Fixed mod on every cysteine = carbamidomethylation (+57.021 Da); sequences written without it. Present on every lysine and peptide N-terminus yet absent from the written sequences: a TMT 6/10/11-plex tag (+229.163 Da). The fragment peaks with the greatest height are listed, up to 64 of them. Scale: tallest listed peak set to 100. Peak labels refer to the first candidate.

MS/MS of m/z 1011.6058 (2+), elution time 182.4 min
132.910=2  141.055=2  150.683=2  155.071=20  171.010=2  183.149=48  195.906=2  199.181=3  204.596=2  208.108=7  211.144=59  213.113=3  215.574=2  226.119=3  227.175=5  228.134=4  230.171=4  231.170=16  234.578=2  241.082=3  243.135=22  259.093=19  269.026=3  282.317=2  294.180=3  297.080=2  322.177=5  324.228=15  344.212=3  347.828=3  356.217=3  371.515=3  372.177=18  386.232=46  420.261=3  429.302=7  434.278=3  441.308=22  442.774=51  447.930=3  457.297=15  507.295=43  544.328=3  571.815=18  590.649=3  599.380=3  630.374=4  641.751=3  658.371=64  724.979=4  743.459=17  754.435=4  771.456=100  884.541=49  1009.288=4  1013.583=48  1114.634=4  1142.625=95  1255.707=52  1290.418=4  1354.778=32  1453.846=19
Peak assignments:
y2	231.17
y4	441.31
b2	344.21
b3	457.30
b4	544.33
b5	658.37
b6	771.46
b7	884.54
b8	1013.58
b9	1142.63
b10	1255.71
b11	1354.78
b12	1453.85
b6-NH3	754.44
a3	429.30
a5	630.37
a6	743.46
a9	1114.63
int. PL-CO	183.15
int. IL-CO	199.18
int. PL	211.14
int. QP	226.12
int. IL	227.18
int. NI	228.13
int. EE-H2O	241.08
int. LE	243.14
int. EE	259.09
int. PLL	324.23
int. ILE	356.22
int. LEE	372.18
intact tag	230.17
Best hit: GGISNILEELVVQPLLV
Certainty: 99%
Elemental formula: C90[13C]4H161N20[15N]O27
Calculated mass: 2021.1975 Da
Error: -0.2 ppm
Backbone bonds with an ion: 13 of 16
From protein: T-complex protein 1 subunit delta (CCT4, P50991)
Location: 498-514
Species: Homo sapiens
Specificity: one end was not made by the enzyme
Order not shown by the fragments: G1-G2, P14-L15, L16-V17

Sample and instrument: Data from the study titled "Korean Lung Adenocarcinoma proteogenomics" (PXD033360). Organism(s): Homo sapiens. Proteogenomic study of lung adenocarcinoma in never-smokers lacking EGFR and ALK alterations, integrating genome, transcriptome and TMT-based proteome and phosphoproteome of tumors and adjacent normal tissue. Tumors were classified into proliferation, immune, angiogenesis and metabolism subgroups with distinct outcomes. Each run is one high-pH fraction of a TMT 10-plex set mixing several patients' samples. Recorded for this sample: material: lung tissue; clinical group: never-smoker lung adenocarcinoma without EGFR or ALK alteration; extract: tryptic peptides, high-pH reversed-phase fraction, global proteome; fraction: 15. Proteolysis was carried out with trypsin. Run on Q Exactive, fragmented with HCD.